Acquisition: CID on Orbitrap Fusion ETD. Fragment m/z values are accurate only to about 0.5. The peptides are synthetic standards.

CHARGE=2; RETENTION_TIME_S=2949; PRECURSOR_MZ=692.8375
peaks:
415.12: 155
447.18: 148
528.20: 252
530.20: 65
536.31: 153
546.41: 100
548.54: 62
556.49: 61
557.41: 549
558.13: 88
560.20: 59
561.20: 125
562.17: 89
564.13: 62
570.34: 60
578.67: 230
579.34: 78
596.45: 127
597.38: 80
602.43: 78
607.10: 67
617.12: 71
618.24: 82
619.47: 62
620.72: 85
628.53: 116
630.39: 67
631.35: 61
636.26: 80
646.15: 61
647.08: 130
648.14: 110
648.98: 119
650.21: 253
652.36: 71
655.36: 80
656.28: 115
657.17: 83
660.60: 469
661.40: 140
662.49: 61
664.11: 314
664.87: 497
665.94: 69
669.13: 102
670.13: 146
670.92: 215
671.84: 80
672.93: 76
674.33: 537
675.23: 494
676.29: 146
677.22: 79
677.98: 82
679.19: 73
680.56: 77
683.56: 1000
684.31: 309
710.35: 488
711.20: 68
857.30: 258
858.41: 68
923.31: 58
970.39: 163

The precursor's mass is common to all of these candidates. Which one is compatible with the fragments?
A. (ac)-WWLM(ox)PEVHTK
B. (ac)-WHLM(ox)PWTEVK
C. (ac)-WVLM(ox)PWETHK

It is A, (ac)-WWLM(ox)PEVHTK. Matched fragment ions of the b and y series: 8 for A, 4 for B and 2 for C.

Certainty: 0.90
Fragment assignments:
m/z 710.35: y_6
m/z 857.30: y_7
m/z 970.39: y_8
m/z 415.12: b_2
m/z 528.20: b_3
m/z 683.56: p-H2O^2
m/z 711.20: y_6 13C
m/z 858.41: y_7 13C